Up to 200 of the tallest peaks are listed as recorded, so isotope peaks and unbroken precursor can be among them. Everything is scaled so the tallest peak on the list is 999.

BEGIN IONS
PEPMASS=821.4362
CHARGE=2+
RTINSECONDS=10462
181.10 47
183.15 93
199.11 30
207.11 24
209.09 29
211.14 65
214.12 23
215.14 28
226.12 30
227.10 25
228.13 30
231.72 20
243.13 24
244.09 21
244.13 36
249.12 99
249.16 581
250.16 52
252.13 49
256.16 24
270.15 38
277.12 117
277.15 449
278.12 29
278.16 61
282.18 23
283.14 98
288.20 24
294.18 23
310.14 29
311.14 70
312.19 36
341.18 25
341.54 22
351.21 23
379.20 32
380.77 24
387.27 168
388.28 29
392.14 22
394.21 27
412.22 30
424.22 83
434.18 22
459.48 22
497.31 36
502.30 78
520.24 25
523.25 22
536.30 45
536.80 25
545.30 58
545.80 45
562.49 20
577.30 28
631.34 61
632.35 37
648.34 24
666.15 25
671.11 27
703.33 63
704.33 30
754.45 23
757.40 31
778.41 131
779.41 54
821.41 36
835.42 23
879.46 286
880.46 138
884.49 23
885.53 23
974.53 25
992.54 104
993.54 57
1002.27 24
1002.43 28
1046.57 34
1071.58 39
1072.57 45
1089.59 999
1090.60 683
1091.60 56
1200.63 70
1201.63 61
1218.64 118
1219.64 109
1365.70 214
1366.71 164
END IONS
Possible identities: {"LYFEPLTFEDVIR": "90%"}
PTMs: none; Elemental formula: C79H116N16O22; Explained intensity: 85%; From protein: Carbamoyl-phosphate synthase, large subunit (carB2, Q8KC34); Position in protein: 150-162; Observed mass: 1640.858 Da; Order not shown by the fragments: L1-Y2, I12-R13
Explained peaks:
288.20  y2
387.27  y3
502.30  y4
631.34  y5
778.41  y6
879.46  y7
992.54  y8
1089.59  y9
545.30  y9(2+)
1218.64  y10
1365.70  y11
277.15  b2
424.22  b3
974.53  y8-H2O
1071.58  y9-H2O
1072.57  y9-NH3
536.30  y9-H2O(2+)
1200.63  y10-H2O
249.16  a2
183.15  PL-CO internal
199.11  EP-CO internal
209.09  EP-H2O internal
211.14  PL internal
215.14  LT internal
227.10  EP internal
249.12  TF internal
277.12  FE internal
283.14  YF-CO internal
294.18  PLT-H2O internal
311.14  YF internal
312.19  PLT internal
392.14  FED internal
703.33  PLTFED internal
250.16  a2+i
278.12  FE internal+i
278.16  b2+i
388.28  y3+i
536.80  y9-H2O(2+)+i
545.80  y9(2+)+i
632.35  y5+i
704.33  PLTFED internal+i
779.41  y6+i
880.46  y7+i
993.54  y8+i
1090.60  y9+i
1091.60  y9+2i
1201.63  y10-H2O+i
1219.64  y10+i
1366.71  y11+i

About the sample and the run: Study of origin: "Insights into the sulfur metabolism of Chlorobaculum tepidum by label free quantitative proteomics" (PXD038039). Source organism: Chlorobaculum tepidum TLS. Recorded for this sample: material: whole cell lysate; time: 40 hours post incubation. Protein cleavage by trypsin. Note that fragmentation was by HCD.